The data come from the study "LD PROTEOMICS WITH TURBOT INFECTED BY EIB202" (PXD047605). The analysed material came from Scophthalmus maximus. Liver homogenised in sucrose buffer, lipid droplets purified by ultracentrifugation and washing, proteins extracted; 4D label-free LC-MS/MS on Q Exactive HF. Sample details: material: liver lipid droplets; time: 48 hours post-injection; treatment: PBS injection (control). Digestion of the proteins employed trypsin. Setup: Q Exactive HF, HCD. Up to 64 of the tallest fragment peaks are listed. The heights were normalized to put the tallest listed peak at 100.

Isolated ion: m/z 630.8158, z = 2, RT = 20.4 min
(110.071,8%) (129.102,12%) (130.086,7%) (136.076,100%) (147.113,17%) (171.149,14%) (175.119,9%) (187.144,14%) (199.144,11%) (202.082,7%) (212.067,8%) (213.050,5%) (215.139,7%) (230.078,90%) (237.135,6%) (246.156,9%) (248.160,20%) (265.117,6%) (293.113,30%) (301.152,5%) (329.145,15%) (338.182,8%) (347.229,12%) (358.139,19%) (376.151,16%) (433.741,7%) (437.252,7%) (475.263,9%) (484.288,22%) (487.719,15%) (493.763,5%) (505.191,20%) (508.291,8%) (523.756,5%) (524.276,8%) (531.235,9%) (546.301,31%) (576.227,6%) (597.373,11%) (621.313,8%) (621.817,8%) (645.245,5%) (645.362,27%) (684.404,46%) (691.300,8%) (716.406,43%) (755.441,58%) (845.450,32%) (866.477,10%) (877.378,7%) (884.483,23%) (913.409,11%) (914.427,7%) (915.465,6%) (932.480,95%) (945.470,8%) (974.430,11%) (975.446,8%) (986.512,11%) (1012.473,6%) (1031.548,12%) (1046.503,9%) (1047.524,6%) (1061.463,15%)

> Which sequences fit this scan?
DNVSEAVANSVR [0.99]

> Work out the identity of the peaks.
y9 (932.48) | b2 (230.08) | y7 (716.41) | y8 (845.45) | y5 (546.30) | y6 (645.36) | b3 (329.15) | y10 (1031.55) | y1 (175.12) | y4 (475.26) | b2-H2O (212.07) | a2 (202.08) | b2-NH3 (213.05) | a3 (301.15)
Apparently also in the isolation window: VVSPWNSEDAR [z=2] - b2 (199.14) | y2 (246.16) | y6 (691.30) | y7 (877.38) | y8 (974.43) | y9 (1061.46)